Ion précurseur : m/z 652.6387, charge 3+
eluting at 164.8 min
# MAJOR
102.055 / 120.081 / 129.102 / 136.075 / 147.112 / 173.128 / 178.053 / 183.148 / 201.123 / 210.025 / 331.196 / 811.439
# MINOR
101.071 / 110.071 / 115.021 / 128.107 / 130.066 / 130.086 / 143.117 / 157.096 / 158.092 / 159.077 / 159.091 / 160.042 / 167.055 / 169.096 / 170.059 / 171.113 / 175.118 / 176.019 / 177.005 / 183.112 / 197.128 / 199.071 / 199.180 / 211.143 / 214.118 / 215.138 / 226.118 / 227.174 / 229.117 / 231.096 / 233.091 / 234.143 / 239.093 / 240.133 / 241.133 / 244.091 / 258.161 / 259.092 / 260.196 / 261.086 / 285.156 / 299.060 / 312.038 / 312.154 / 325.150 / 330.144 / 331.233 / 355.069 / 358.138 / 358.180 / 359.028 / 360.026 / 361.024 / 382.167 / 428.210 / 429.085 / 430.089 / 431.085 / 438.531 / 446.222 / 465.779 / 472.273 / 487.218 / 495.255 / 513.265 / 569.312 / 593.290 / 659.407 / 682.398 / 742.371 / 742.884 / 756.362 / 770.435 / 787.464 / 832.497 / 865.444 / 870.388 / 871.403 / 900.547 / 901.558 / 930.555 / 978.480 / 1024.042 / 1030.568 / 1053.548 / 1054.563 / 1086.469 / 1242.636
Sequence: EVNGLPIM(ox)ESNYFDPSK, very high
Molecular formula: C86H130N20O30S; Monoisotopic mass: 1954.8982 Da; Precursor error: -2.0 ppm; Bond coverage: 9 of 16; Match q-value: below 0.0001; Protein match: NADH dehydrogenase [ubiquinone] 1 beta subcomplex subunit 11, mitochondrial (Ndufb11, O09111); Residues: 128-144; Taxon: Mus musculus; Residues the ladder does not order: E1-V2, N3-L5, P6-M8, E9-S10, N11-Y12
What each peak is: a1 at 102.055 | Imm-F at 120.081 | y1-H2O at 129.102 | y1-NH3 at 130.086 | Imm-Y at 136.075 | y1 at 147.112 | y3-H2O^2 at 157.096 | a2 at 201.123 | b2 at 229.117 | y2 at 234.143 | internal NGL at 285.156 | b3-H2O at 325.150 | y3 at 331.196 | internal PIM(ox) at 358.180 | b4-H2O at 382.167 | y4-H2O at 428.210 | y4 at 446.222 | internal PIM(ox)E at 487.218 | b5-H2O at 495.255 | b5 at 513.265 | y5 at 593.290 | y7 at 870.388 | y9 at 1086.469

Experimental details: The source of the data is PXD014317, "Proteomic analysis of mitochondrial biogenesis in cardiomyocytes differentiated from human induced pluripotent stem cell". Species listed for the study: Homo sapiens and Mus musculus. Experimental condition: material: heart; time: adult (90 days); extract: mitochondria-enriched protein extract. Enzymatic digestion was performed using trypsin. The peptides were measured on Q Exactive.